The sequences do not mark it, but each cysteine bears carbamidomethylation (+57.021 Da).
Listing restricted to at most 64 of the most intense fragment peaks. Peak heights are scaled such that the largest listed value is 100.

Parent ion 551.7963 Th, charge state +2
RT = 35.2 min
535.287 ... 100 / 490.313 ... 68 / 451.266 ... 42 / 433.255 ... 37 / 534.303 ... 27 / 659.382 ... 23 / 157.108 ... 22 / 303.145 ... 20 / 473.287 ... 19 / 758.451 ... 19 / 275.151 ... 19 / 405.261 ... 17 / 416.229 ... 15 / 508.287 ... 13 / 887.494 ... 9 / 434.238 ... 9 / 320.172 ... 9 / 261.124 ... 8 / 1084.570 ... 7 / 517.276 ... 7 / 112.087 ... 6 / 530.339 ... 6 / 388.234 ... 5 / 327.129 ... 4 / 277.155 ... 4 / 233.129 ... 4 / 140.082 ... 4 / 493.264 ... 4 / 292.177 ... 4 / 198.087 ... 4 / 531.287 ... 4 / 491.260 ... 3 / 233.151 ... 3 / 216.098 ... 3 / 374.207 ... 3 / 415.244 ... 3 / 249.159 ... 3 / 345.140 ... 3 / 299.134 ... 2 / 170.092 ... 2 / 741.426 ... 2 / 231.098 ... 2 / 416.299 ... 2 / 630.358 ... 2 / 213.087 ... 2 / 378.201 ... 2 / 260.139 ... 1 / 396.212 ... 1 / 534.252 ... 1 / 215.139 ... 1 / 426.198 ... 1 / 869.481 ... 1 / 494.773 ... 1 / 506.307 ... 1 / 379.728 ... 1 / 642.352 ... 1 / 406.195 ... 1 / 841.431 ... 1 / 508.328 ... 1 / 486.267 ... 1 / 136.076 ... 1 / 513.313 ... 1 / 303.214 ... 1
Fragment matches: y2 at 303.21, y3 at 416.30, y4 at 530.34, y5 at 659.38, y6 at 758.45, y6^2+ at 379.73, y7 at 887.49, y8^2+ at 494.77, b3 at 216.10, b4 at 345.14, y4-NH3 at 513.31, y5-NH3 at 642.35, y6-NH3 at 741.43, y7-H2O at 869.48, b3-H2O at 198.09, b4-H2O at 327.13, b5-H2O at 426.20, immonium R-NH3 at 112.09
Putative IDs:
  GGTEVENLRK: 0.90
Modifications: none; Chemical formula: C45H79N15O17; Theoretical neutral mass: 1101.5778 Da; Cleavages seen: 7 of 9; Residues the ladder does not order: R9-K10

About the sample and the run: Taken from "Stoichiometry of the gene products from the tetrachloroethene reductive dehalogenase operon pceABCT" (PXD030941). Cleaved with trypsin. Instrument for these spectra: Orbitrap Exploris 480.